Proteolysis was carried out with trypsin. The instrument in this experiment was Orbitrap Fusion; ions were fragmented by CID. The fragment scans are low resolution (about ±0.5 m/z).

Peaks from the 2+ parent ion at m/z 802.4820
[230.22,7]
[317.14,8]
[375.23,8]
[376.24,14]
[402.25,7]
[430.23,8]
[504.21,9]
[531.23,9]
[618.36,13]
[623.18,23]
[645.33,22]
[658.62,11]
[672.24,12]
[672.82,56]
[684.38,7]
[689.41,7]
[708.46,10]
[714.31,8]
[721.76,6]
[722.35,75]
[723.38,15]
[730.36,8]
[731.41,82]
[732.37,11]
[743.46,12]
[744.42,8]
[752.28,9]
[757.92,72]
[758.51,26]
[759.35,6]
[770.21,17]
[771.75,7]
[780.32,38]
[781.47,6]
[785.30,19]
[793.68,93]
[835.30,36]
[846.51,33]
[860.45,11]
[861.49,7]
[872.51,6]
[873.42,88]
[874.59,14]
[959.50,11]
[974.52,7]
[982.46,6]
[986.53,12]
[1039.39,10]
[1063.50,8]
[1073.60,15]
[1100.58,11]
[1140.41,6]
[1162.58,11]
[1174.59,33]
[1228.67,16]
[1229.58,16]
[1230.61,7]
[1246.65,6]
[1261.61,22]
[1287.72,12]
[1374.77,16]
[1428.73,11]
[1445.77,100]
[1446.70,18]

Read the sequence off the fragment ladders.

The precursor appears at m/z 802.4820 with charge 2+; its neutral mass is 1602.949 Da.

y ions in order from the C-terminus, measured from water plus a proton (19.018):
y1 376.24: +357.22 = K(+229.16)
y2 504.21: +127.97 = Q
y3 618.36: +114.15 = N
y4 731.41: +113.05 = L/I
y5 846.51: +115.10 = D
y6 959.50: +112.99 = L/I
y7 1073.60: +114.10 = N
y8 1174.59: +100.99 = T
y9 1287.72: +113.13 = L/I
MH+ exceeds the last y ion by 316.24, corresponding to S with the terminal +229.16

b-ion series, N-terminus onward, starting at 1.007 (a proton):
b1 317.14: +316.13 = S with the terminal +229.16
b2 430.23: +113.09 = L/I
b3 531.23: +101.00 = T
b4 645.33: +114.10 = N
b5 758.51: +113.18 = L/I
b6 873.42: +114.91 = D
b7 986.53: +113.11 = L/I
b8 1100.58: +114.05 = N
b9 1228.67: +128.09 = Q
Spacing between the final b ion and MH+ minus water: 357.28 = K(+229.16)

The matched peptide reads (+229.16)-SITNIDLNQK(+229.16) and has a calculated mass of 1602.935 Da. Note that the steps do not separate L from I.

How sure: 99%
Matched peaks: b1 (317.14) | y1 (376.24) | a2 (402.25) | b2 (430.23) | y2 (504.21) | b3 (531.23) | y3 (618.36) | b4 (645.33) | y4-NH3 (714.31) | a5 (730.36) | y4 (731.41) | y4+i (732.37) | b5 (758.51) | b5+i (759.35) | p-H2O²⁺ (793.68) | y5 (846.51) | b6 (873.42) | b6+i (874.59) | y6 (959.50) | b7 (986.53) | y7 (1073.60) | b8 (1100.58) | y8 (1174.59) | b9 (1228.67) | b9+i (1229.58) | y9 (1287.72)